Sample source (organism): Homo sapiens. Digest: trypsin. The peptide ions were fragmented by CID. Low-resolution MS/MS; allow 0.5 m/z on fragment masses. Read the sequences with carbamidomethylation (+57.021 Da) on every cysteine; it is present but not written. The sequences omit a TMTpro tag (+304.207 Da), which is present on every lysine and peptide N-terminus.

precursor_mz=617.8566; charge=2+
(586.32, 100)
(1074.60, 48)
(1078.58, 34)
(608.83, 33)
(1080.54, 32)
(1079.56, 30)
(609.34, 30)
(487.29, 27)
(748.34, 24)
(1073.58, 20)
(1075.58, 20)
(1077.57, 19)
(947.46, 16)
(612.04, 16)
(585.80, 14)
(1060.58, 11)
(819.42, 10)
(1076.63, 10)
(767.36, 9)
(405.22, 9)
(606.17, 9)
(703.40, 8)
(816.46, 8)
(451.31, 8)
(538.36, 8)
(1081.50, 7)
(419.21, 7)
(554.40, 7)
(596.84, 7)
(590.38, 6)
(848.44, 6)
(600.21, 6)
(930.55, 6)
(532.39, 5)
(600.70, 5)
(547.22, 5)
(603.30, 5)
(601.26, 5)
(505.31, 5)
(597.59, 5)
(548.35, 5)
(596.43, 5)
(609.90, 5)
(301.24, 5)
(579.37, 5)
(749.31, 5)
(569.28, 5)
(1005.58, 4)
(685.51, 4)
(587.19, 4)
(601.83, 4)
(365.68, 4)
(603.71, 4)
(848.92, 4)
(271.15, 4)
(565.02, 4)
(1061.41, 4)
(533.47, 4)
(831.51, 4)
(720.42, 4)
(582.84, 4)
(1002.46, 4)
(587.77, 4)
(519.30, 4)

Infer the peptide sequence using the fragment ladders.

The precursor has m/z 617.8566 and charge 2+, which gives a neutral mass of 1233.699 Da.

The y-ion series, read from the C-terminus, with a start of 19.018 (water plus a proton):
y? 487.29: +468.27 = residues left unassigned
y? 703.40: +216.11 = a gap that fits D + T, or E + S (order open)
y? 816.46: +113.06 = L/I
Between the last y ion and the whole peptide (MH+): 418.25 = N with the terminal +304.21

b series, reading in from the N-terminus, initial value a proton (1.007):
b1 419.21: +418.20 = N with the terminal +304.21
b2 532.39: +113.18 = L/I
b4 748.34: +215.95 = a gap that fits D + T, or E + S (order open)
b5 819.42: +71.08 = A
b6 947.46: +128.04 = Q
b7 1060.58: +113.12 = L/I
Remaining mass between the last b ion and MH+ - H2O: 156.12 = R

Reading, N- to C-terminus: NL[215.95 Da]AQLR (unresolved stretches are given as masses). Mass does not tell L from I, so L stands for either.

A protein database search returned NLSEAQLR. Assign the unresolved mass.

215.95 = SE (calculated 216.075)
Its calculated mass is 1233.700 Da, and the precursor gives 1233.699.

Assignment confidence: 0.98
Ion assignments: 271.15 y2-NH3, 419.21 b1, 487.29 y4, 532.39 b2, 608.83 precursor-H2O++, 703.40 y6, 720.42 a4, 748.34 b4, 749.31 b4 iso1, 816.46 y7, 819.42 b5, 930.55 b6-NH3, 947.46 b6, 1060.58 b7, 1061.41 b7 iso1